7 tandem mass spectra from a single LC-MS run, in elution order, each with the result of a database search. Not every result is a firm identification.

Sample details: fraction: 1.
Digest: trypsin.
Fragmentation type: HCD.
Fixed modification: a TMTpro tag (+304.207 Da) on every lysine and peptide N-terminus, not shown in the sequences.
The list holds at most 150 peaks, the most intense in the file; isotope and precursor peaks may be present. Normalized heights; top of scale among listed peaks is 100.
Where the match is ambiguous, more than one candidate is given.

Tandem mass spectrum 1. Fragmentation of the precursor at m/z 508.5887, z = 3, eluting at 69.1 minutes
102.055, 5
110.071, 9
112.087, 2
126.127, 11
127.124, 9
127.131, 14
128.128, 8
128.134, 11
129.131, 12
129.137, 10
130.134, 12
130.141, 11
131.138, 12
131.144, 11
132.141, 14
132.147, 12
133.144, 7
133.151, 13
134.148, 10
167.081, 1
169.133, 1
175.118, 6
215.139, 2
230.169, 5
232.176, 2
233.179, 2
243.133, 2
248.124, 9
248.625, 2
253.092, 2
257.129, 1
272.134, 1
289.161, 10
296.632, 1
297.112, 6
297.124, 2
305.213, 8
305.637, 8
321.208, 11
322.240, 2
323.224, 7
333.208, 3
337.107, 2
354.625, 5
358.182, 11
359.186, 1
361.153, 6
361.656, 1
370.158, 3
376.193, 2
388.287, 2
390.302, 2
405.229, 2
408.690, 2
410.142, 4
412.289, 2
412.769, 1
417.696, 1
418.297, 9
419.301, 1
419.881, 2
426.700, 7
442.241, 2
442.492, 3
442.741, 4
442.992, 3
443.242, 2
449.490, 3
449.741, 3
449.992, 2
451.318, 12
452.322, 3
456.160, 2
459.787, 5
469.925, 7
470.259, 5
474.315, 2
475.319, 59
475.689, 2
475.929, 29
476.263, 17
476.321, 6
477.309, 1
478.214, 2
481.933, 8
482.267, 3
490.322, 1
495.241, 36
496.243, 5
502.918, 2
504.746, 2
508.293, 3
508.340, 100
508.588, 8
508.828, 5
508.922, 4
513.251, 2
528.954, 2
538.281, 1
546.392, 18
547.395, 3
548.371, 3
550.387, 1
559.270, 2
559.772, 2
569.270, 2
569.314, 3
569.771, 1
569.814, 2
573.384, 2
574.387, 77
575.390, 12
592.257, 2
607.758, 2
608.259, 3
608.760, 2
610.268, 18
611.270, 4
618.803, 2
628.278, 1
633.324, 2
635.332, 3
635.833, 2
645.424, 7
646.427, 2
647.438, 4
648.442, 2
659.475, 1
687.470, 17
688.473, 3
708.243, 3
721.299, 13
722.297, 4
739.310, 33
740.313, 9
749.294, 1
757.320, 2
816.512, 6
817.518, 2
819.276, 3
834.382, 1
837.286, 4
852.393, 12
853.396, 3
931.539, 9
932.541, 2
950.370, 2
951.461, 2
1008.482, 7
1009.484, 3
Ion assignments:
175.118,y1+ +R
289.161,y2+ +N
456.160,y3+ +S(+79.97)
297.112,y4++ +H
708.243,y5+ +D
354.625,y5++
837.286,y6+ +E
950.370,y7+ +I
475.689,y7++
418.297,b1+ +L
475.319,b2+ +G
574.387,b3+ +V
687.470,b4+ +I
816.512,b5+ +E
931.539,b6+ +D
272.134,y2-NH3+
358.182,y3-H3PO4+
495.241,y4-H3PO4+
248.124,y4-H3PO4++
610.268,y5-H3PO4+
305.637,y5-H3PO4++
739.310,y6-H3PO4+
819.276,y6-H2O+
370.158,y6-H3PO4++
410.142,y6-H2O++
852.393,y7-H3PO4+
426.700,y7-H3PO4++
951.461,y8-H3PO4+
1008.482,y9-H3PO4+
504.746,y9-H3PO4++
569.314,b8-H3PO4++
390.302,a1+
546.392,a3+
659.475,a4+
475.929,p-H3PO4+++
502.918,p-NH3+++
508.588,p+++
215.139,int(IE-CO)
243.133,int(IE)
253.092,int(DH)
102.055,imm(E)
110.071,imm(H)
112.087,imm(R-NH3)
305.213,cleaved tag
126.127,tag reporter
127.124,tag reporter
127.131,tag reporter
128.128,tag reporter
128.134,tag reporter
129.131,tag reporter
129.137,tag reporter
130.134,tag reporter
130.141,tag reporter
131.138,tag reporter
131.144,tag reporter
132.141,tag reporter
132.147,tag reporter
133.144,tag reporter
133.151,tag reporter
134.148,tag reporter
248.625,y4-H3PO4++ 13C
359.186,y3-H3PO4+ 13C
419.301,b1+ 13C
476.263,p-H3PO4+++ 13C
496.243,y4-H3PO4+ 13C
508.922,p+++ 13C
547.395,a3+ 13C
569.814,b8-H3PO4++ 13C
575.390,b3+ 13C
611.270,y5-H3PO4+ 13C
688.473,b4+ 13C
740.313,y6-H3PO4+ 13C
817.518,b5+ 13C
853.396,y7-H3PO4+ 13C
932.541,b6+ 13C
1009.484,y9-H3PO4+ 13C
Best hit: LGVIEDHS(+79.97)NR - high, 99%
Measured neutral mass: 1522.744 Da

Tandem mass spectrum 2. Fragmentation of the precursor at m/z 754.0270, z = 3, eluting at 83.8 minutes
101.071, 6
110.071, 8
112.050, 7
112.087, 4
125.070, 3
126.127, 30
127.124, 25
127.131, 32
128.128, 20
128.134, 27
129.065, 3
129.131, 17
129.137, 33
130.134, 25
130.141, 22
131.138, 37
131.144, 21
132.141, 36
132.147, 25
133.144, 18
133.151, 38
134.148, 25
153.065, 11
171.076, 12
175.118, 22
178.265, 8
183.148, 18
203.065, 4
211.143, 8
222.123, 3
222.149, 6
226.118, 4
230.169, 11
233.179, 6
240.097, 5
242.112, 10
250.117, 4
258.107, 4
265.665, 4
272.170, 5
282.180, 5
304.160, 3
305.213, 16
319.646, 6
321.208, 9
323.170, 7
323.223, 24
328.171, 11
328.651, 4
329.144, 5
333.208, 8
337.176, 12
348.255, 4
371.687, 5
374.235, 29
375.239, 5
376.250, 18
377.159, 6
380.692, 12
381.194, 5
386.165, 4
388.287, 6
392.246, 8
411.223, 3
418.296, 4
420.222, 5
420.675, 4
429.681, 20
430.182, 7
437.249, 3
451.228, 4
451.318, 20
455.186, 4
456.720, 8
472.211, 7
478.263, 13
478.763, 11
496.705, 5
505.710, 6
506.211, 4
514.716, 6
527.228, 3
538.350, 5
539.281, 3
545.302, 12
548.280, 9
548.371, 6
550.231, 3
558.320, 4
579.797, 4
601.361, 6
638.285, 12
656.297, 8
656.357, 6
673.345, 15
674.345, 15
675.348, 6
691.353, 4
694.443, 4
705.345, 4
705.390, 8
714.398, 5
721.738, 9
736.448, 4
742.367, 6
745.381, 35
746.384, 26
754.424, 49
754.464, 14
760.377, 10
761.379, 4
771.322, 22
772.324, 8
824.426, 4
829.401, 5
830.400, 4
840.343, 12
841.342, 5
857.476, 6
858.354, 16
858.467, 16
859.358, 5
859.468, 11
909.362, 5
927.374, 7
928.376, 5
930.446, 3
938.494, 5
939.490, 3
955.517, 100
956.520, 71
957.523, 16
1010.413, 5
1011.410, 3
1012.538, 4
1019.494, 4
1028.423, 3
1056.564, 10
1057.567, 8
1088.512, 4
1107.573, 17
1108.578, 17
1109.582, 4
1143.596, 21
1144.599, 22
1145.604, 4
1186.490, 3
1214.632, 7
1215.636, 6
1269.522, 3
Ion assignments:
175.118,y1+ +R
304.160,y2+ +E
545.302,y4+ +QI
745.381,y6+ +AE
858.467,y7+ +I
955.517,y8+ +P
478.263,y8++
1056.564,y9+ +T
1143.596,y10+ +S
1214.632,y11+ +A
472.211,b1+ +S(+79.97)
656.297,b3+ +PS
771.322,b4+ +D
858.354,b5+ +S
938.494,y8-NH3+
558.320,b3-H3PO4+
638.285,b3-H2O+
673.345,b4-H3PO4+
760.377,b5-H3PO4+
840.343,b5-H2O+
927.374,b6-H2O+
1028.423,b7-H2O+
1019.494,b8-H3PO4+
1186.490,b9-H2O+
282.180,int(PIA)
329.144,int(AEQ)
411.223,int(PIAE)
539.281,int(PIAEQ)
101.071,imm(Q)
112.087,imm(R-NH3)
305.213,cleaved tag
126.127,tag reporter
127.124,tag reporter
127.131,tag reporter
128.128,tag reporter
128.134,tag reporter
129.131,tag reporter
129.137,tag reporter
130.134,tag reporter
130.141,tag reporter
131.138,tag reporter
131.144,tag reporter
132.141,tag reporter
132.147,tag reporter
133.144,tag reporter
133.151,tag reporter
134.148,tag reporter
478.763,y8++ 13C
746.384,y6+ 13C
761.379,b5-H3PO4+ 13C
772.324,b4+ 13C
841.342,b5-H2O+ 13C
859.358,b5+ 13C
859.468,y7+ 13C
928.376,b6-H2O+ 13C
939.490,y8-NH3+ 13C
956.520,y8+ 13C
957.523,y8+ 13C2
1057.567,y9+ 13C
1144.599,y10+ 13C
1145.604,y10+ 13C2
1215.636,y11+ 13C
Best hit: S(+79.97)PSDSSTASTPIAEQIER - high, 98%
Measured neutral mass: 2259.059 Da

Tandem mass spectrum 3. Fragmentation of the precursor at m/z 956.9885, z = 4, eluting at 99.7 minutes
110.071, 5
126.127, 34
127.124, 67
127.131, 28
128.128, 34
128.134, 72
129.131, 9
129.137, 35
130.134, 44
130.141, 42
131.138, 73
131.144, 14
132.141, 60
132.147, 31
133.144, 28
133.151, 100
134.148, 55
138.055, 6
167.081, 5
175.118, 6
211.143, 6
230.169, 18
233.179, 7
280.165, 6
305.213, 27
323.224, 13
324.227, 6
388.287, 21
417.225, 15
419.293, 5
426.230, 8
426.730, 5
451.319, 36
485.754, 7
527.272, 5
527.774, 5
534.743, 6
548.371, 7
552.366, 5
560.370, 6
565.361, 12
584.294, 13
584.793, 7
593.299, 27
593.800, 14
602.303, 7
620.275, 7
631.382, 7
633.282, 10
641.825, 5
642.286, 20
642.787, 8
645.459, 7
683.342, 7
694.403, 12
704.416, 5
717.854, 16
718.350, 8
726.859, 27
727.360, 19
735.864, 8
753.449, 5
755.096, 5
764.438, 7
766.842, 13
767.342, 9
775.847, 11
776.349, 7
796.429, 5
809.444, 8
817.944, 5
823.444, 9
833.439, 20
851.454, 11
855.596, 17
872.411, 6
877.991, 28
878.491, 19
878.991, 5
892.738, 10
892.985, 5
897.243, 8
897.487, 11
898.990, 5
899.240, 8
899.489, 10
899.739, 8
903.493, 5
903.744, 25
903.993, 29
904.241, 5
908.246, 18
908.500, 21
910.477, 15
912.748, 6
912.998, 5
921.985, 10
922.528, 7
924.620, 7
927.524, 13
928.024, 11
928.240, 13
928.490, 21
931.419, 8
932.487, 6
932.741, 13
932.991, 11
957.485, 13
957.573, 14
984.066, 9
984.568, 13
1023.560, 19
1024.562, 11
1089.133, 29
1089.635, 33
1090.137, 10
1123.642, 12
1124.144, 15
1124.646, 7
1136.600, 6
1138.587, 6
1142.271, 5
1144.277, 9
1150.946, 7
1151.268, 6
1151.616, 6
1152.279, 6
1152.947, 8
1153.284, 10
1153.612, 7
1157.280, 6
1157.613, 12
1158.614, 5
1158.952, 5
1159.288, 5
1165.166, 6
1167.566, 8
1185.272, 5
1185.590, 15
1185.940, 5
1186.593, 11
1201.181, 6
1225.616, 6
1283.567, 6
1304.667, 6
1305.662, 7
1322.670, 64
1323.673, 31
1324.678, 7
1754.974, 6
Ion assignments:
451.319,y1+ +K
565.361,y2+ +N
694.403,y3+ +E
823.444,y4+ +E
910.477,y5+ +S
1023.560,y6+ +L
1138.587,y7+ +D
1225.616,y8+ +S
1322.670,y9+ +P
1754.974,y10+ +K
877.991,y10++
927.524,y11++ +V
984.066,y12++ +L
1089.133,y14++ +PL
931.419,b5+
534.743,b6++ +H
1283.567,b8+ +TN
642.286,b8++
620.275,b13+++
1304.667,y9-H2O+
1123.642,y15-H3PO4++
631.382,b3-H3PO4+
833.439,b5-H3PO4+
417.225,b5-H3PO4++
485.754,b6-H3PO4++
1185.590,b8-H3PO4+
593.299,b8-H3PO4++
633.282,b8-H2O++
641.825,b9-H3PO4++
775.847,b11-H3PO4++
932.487,p-H3PO4++++
211.143,int(PL)
324.227,int(PLL)
645.459,int(LVK)
855.596,int(PLLVK)
110.071,imm(H)
305.213,cleaved tag
126.127,tag reporter
127.124,tag reporter
127.131,tag reporter
128.128,tag reporter
128.134,tag reporter
129.131,tag reporter
129.137,tag reporter
130.134,tag reporter
130.141,tag reporter
131.138,tag reporter
131.144,tag reporter
132.141,tag reporter
132.147,tag reporter
133.144,tag reporter
133.151,tag reporter
134.148,tag reporter
593.800,b8-H3PO4++ 13C
642.787,b8++ 13C
776.349,b11-H3PO4++ 13C
878.491,y10++ 13C
878.991,y10++ 13C2
928.024,y11++ 13C
932.741,p-H3PO4++++ 13C
932.991,p-H3PO4++++ 13C2
984.568,y12++ 13C
1024.562,y6+ 13C
1089.635,y14++ 13C
1090.137,y14++ 13C2
1124.144,y15-H3PO4++ 13C
1124.646,y15-H3PO4++ 13C2
1186.593,b8-H3PO4+ 13C
1305.662,y9-H2O+ 13C
1323.673,y9+ 13C
1324.678,y9+ 13C2
Best hit: RTS(+79.97)SDHTNPTS(+79.97)PLLVKPSDLSEENK - low, 50% / RTSS(+79.97)DHTNPTS(+79.97)PLLVKPSDLSEENK - very low, 25% / RT(+79.97)SSDHTNPTS(+79.97)PLLVKPSDLSEENK - very low, 20%
The doubt is over which residue is modified.
Measured neutral mass: 3823.925 Da

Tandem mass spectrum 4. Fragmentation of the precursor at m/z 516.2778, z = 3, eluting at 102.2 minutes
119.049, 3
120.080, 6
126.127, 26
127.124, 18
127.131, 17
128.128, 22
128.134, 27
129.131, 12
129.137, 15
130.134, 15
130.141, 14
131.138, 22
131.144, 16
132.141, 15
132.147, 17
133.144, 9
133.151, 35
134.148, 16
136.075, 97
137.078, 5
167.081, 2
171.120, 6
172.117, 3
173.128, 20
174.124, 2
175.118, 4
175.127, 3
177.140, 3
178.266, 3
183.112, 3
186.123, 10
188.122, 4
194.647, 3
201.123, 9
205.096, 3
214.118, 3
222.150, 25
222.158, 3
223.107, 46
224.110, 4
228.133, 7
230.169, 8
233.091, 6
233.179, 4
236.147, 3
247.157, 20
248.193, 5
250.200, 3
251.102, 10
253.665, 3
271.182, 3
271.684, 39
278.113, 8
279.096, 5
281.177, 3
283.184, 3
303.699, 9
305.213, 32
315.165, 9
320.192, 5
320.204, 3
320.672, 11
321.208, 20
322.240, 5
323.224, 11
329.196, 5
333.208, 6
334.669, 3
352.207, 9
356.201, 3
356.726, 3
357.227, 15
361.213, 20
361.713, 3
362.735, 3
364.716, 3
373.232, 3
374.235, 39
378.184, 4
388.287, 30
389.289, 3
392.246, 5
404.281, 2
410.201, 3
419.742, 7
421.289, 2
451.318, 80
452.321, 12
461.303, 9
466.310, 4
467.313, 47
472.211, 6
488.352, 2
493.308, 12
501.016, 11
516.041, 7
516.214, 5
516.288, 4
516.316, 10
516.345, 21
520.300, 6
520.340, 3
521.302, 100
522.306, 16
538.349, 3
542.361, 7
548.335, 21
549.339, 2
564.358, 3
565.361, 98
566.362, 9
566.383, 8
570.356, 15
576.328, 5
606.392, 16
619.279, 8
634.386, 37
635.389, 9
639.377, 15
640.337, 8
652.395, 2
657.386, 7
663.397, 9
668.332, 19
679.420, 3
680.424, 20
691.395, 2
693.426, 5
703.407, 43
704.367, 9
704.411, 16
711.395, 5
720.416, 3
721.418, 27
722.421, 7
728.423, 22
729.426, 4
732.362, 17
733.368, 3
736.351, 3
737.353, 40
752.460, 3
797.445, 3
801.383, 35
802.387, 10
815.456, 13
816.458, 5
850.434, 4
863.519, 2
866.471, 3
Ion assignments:
451.318,y1+ +K
565.361,y2+ +N
283.184,y2++
728.423,y3+ +Y
364.716,y3++
815.456,y4+ +S
472.211,b1+ +S(+79.97)
619.279,b2+ +F
732.362,b3+ +L
548.335,y2-NH3+
711.395,y3-NH3+
356.201,y3-NH3++
797.445,y4-H2O+
521.302,b2-H3PO4+
634.386,b3-H3PO4+
721.418,b4-H3PO4+
801.383,b4-H2O+
704.367,a3+
173.128,int(LS-CO)
183.112,int(LS-H2O)
201.123,int(LS)
223.107,int(SY-CO)
233.091,int(SY-H2O)
251.102,int(SY)
278.113,int(YN)
120.080,imm(F)
136.075,imm(Y)
305.213,cleaved tag
126.127,tag reporter
127.124,tag reporter
127.131,tag reporter
128.128,tag reporter
128.134,tag reporter
129.131,tag reporter
129.137,tag reporter
130.134,tag reporter
130.141,tag reporter
131.138,tag reporter
131.144,tag reporter
132.141,tag reporter
132.147,tag reporter
133.144,tag reporter
133.151,tag reporter
134.148,tag reporter
137.078,imm(Y) 13C
224.110,int(SY-CO) 13C
452.321,y1+ 13C
522.306,b2-H3PO4+ 13C
549.339,y2-NH3+ 13C
566.362,y2+ 13C
635.389,b3-H3PO4+ 13C
722.421,b4-H3PO4+ 13C
729.426,y3+ 13C
733.368,b3+ 13C
802.387,b4-H2O+ 13C
816.458,y4+ 13C
Best hit: S(+79.97)FLSYNK - high, 99%
Measured neutral mass: 1545.812 Da

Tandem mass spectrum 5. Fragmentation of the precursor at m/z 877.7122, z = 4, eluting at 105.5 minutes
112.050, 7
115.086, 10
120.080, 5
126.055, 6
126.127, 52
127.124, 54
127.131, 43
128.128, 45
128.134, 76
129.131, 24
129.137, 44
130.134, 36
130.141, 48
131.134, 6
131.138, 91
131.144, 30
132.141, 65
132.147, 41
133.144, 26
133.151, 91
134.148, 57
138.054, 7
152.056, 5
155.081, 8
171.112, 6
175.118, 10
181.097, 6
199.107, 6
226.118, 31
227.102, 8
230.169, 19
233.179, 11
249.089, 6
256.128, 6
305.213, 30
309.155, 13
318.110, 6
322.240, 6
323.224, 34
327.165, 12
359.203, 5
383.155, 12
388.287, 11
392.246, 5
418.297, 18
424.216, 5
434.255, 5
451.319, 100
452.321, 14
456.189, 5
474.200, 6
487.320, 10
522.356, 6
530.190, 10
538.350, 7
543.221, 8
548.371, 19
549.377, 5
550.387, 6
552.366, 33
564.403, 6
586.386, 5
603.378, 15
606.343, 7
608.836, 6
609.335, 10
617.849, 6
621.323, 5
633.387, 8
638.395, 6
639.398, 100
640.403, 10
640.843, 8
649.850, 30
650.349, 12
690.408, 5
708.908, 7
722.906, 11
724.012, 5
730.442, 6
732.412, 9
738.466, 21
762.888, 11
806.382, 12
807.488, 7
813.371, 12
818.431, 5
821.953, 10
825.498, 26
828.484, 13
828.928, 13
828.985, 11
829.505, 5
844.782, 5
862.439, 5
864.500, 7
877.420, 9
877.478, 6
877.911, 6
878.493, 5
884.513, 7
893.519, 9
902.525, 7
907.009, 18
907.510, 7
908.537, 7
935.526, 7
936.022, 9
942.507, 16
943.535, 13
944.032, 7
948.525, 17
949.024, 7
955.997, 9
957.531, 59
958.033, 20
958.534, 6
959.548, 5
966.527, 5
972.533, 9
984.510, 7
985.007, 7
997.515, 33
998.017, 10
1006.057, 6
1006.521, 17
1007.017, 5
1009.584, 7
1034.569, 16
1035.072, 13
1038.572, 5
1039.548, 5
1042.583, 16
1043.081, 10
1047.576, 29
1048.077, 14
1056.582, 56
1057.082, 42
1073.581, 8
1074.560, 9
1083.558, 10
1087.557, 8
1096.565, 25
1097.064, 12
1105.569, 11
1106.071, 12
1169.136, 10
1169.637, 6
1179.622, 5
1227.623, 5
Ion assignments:
451.319,y1+ +K
552.366,y2+ +T
639.398,y3+ +S
738.466,y4+ +V
825.498,y5+ +S
972.533,y6+ +M(+15.99)
1073.581,y7+ +T
649.850,y9++ +PQ
418.297,b1+ +L
955.997,b16++
1006.521,b17++ +T
1105.569,b19++ +PT
807.488,y5-H2O+
908.537,y6-CH4SO+
1009.584,y7-CH4SO+
617.849,y9-CH4SO++
640.843,y9-H2O++
487.320,b2-H3PO4+
586.386,b3-H3PO4+
730.442,b5-H3PO4+
829.505,b6-H3PO4+
722.906,b12-H3PO4++
762.888,b12-H2O++
821.953,b14-H3PO4++
862.439,b14-NH3++
907.009,b16-H3PO4++
957.531,b17-H3PO4++
997.515,b17-H2O++
1006.057,b18-H3PO4++
1056.582,b19-H3PO4++
1096.565,b19-H2O++
1169.136,b21-H3PO4++
171.112,int(LG)
181.097,int(TP-H2O)
199.107,int(TP)
226.118,int(PQ)
249.089,int(TM(+15.99))
256.128,int(GTP)
309.155,int(TPQ-H2O)
327.165,int(TPQ)
424.216,int(PTPQ)
474.200,int(PQTM(+15.99))
305.213,cleaved tag
126.127,tag reporter
127.124,tag reporter
127.131,tag reporter
128.128,tag reporter
128.134,tag reporter
129.131,tag reporter
129.137,tag reporter
130.134,tag reporter
130.141,tag reporter
131.134,tag reporter
131.138,tag reporter
131.144,tag reporter
132.141,tag reporter
132.147,tag reporter
133.144,tag reporter
133.151,tag reporter
134.148,tag reporter
452.321,y1+ 13C
640.403,y3+ 13C
650.349,y9++ 13C
907.510,b16-H3PO4++ 13C
958.033,b17-H3PO4++ 13C
958.534,b17-H3PO4++ 13C2
998.017,b17-H2O++ 13C
1007.017,b17++ 13C
1057.082,b19-H3PO4++ 13C
1097.064,b19-H2O++ 13C
1106.071,b19++ 13C
1169.637,b21-H3PO4++ 13C
Best hit: LS(+79.97)VGSVSSRPSTPTLGTPTPQTM(+15.99)SVSTK - medium, 70% / LSVGS(+79.97)VSSRPSTPTLGTPTPQTM(+15.99)SVSTK - very low, 15% / something unlisted - very low, 15%
The doubt is over which residue is modified.
Measured neutral mass: 3506.820 Da

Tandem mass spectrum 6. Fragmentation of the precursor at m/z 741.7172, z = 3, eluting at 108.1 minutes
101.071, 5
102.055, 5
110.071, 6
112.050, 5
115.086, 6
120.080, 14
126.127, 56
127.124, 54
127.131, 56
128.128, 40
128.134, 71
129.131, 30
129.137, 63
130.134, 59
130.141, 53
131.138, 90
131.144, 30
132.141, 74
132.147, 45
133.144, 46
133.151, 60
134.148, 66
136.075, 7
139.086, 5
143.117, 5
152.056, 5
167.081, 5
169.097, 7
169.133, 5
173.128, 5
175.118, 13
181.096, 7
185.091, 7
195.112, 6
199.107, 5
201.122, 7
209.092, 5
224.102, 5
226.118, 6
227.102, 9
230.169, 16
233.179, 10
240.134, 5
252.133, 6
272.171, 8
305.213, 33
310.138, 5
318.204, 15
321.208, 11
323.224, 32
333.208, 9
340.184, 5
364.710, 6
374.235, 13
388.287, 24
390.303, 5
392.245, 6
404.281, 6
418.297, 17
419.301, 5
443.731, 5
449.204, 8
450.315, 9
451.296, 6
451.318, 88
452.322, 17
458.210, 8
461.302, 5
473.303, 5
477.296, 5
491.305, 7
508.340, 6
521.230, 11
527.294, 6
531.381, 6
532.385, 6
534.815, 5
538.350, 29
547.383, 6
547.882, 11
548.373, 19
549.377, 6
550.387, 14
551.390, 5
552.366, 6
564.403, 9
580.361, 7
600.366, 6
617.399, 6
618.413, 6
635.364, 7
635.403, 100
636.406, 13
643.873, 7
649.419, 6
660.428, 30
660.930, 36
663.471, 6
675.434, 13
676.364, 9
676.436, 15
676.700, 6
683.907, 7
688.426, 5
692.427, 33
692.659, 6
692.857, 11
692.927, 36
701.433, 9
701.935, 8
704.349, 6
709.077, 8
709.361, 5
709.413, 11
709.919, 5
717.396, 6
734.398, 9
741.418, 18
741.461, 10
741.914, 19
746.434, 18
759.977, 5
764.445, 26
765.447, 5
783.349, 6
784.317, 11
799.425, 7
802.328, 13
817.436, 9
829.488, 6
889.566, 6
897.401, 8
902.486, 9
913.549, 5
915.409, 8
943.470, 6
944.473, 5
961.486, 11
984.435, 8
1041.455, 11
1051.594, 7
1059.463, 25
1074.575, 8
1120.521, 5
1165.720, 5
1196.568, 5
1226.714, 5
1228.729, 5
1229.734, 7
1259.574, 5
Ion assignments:
451.318,y1+ +K
538.350,y2+ +S
635.403,y3+ +P
318.204,y3++
764.445,y4+ +E
1051.594,y7+ +SSI
802.328,b4+
915.409,b5+ +L
1059.463,b7+ +SG
1259.574,b9+ +IS
746.434,y4-H2O+
704.349,b4-H3PO4+
784.317,b4-H2O+
817.436,b5-H3PO4+
897.401,b5-H2O+
984.435,b6-H2O+
961.486,b7-H3PO4+
1041.455,b7-H2O+
1074.575,b8-H3PO4+
340.184,int(IEP)
102.055,imm(E)
305.213,cleaved tag
126.127,tag reporter
127.124,tag reporter
127.131,tag reporter
128.128,tag reporter
128.134,tag reporter
129.131,tag reporter
129.137,tag reporter
130.134,tag reporter
130.141,tag reporter
131.138,tag reporter
131.144,tag reporter
132.141,tag reporter
132.147,tag reporter
133.144,tag reporter
133.151,tag reporter
134.148,tag reporter
452.322,y1+ 13C
636.406,y3+ 13C
765.447,y4+ 13C
Best hit: S(+79.97)NDTLSGISSIEPSK - low, 60% / SNDT(+79.97)LSGISSIEPSK - very low, 15% / something unlisted - very low, 25%
The doubt is over which residue is modified.
Measured neutral mass: 2222.130 Da

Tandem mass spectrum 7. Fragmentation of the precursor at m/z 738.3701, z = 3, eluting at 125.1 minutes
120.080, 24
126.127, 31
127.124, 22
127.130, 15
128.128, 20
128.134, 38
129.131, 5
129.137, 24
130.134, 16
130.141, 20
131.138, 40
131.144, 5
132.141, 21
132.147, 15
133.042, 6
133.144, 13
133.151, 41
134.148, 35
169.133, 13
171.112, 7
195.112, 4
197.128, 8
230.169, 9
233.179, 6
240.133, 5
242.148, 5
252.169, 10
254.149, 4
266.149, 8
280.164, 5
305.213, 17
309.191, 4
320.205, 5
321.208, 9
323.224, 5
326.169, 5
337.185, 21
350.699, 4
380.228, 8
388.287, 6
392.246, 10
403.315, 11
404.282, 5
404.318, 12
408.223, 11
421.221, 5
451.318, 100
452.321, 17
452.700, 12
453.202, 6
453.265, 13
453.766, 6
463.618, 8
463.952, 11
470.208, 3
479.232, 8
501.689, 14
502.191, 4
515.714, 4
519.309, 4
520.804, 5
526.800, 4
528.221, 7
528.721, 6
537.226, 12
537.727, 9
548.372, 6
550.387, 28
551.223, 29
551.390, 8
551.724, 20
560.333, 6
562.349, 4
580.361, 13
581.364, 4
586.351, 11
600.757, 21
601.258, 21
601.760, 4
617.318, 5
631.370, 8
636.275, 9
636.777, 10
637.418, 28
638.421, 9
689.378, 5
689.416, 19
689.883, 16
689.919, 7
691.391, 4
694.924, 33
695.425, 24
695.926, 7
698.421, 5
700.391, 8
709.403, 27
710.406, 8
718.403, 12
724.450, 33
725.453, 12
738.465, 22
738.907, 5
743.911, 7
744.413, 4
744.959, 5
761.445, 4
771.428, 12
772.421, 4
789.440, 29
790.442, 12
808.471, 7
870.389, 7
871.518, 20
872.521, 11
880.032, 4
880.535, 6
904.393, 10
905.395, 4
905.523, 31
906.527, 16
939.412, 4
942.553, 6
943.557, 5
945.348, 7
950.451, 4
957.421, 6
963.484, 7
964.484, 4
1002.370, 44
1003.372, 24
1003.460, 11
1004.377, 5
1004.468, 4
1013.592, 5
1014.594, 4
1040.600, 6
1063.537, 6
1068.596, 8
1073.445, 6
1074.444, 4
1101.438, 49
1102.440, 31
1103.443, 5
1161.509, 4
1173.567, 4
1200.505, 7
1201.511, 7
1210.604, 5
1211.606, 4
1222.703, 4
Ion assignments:
451.318,y1+ +K
550.387,y2+ +V
637.418,y3+ +S
724.450,y4+ +S
871.518,y5+ +F
942.553,y6+ +A
1013.592,y7+ +A
945.348,b5+
1002.370,b6+ +G
1101.438,b7+ +V
1200.505,b8+ +V
617.318,b3-H3PO4+
904.393,b6-H3PO4+
1003.460,b7-H3PO4+
1173.567,b9-H3PO4+
1073.445,a7+
242.148,int(VAA)
120.080,imm(F)
305.213,cleaved tag
126.127,tag reporter
127.124,tag reporter
127.130,tag reporter
128.128,tag reporter
128.134,tag reporter
129.131,tag reporter
129.137,tag reporter
130.134,tag reporter
130.141,tag reporter
131.138,tag reporter
131.144,tag reporter
132.141,tag reporter
132.147,tag reporter
133.144,tag reporter
133.151,tag reporter
134.148,tag reporter
452.321,y1+ 13C
551.390,y2+ 13C
638.421,y3+ 13C
725.453,y4+ 13C
872.521,y5+ 13C
905.395,b6-H3PO4+ 13C
943.557,y6+ 13C
1003.372,b6+ 13C
1004.377,b6+ 13C2
1004.468,b7-H3PO4+ 13C
1014.594,y7+ 13C
1074.444,a7+ 13C
1102.440,b7+ 13C
1103.443,b7+ 13C2
1201.511,b8+ 13C
Best hit: NS(+79.97)EDDGVVAAFSSVK - fairly high, 90%
Measured neutral mass: 2212.088 Da